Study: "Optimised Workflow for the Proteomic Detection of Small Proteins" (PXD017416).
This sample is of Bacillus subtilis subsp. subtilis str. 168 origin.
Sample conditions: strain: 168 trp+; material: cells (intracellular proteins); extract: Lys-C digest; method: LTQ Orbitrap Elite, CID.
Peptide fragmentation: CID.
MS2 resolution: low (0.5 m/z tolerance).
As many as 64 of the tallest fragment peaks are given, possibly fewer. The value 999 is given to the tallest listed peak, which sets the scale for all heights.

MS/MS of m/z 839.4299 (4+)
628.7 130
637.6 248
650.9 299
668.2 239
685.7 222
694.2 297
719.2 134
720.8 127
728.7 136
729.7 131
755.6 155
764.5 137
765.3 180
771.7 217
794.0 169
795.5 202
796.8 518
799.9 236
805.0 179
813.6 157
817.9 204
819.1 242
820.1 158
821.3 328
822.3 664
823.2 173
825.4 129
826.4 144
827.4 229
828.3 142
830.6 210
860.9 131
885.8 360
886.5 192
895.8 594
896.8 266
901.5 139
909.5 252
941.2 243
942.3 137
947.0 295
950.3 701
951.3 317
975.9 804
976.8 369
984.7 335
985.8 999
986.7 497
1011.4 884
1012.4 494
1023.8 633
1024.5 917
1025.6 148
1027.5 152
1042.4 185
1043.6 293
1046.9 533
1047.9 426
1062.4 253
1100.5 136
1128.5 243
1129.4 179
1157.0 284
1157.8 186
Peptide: ATNPEQLFAAGYAAC[Carbamidomethyl]FDSALQLVARTE[Carbamidomethyl]RVK [0.60]
Measured neutral mass: 3353.690 Da
Fragment ions:
628.7 130 ?
637.6 248 ?
650.9 299 ?
668.2 239 ?
685.7 222 ?
694.2 297 ?
719.2 134 ?
720.8 127 ?
728.7 136 ?
729.7 131 ?
755.6 155 ?
764.5 137 ?
765.3 180 ?
771.7 217 ?
794.0 169 ?
795.5 202 ?
796.8 518 ?
799.9 236 ?
805.0 179 ?
813.6 157 ?
817.9 204 ?
819.1 242 ?
820.1 158 ?
821.3 328 ?
822.3 664 ?
823.2 173 ?
825.4 129 ?
826.4 144 ?
827.4 229 ?
828.3 142 ?
830.6 210 ?
860.9 131 ?
885.8 360 ?
886.5 192 ?
895.8 594 y(15)(2+)
896.8 266 ?
901.5 139 b(8)
909.5 252 ?
941.2 243 ?
942.3 137 ?
947.0 295 ?
950.3 701 ?
951.3 317 ?
975.9 804 y(16)(2+)
976.8 369 ?
984.7 335 ?
985.8 999 ?
986.7 497 ?
1011.4 884 y(17)(2+)
1012.4 494 ?
1023.8 633 y(27)(3+)
1024.5 917 ?
1025.6 148 ?
1027.5 152 ?
1042.4 185 ?
1043.6 293 b(10)
1046.9 533 y(18)(2+)
1047.9 426 ?
1062.4 253 ?
1100.5 136 b(11)
1128.5 243 ?
1129.4 179 ?
1157.0 284 ?
1157.8 186 ?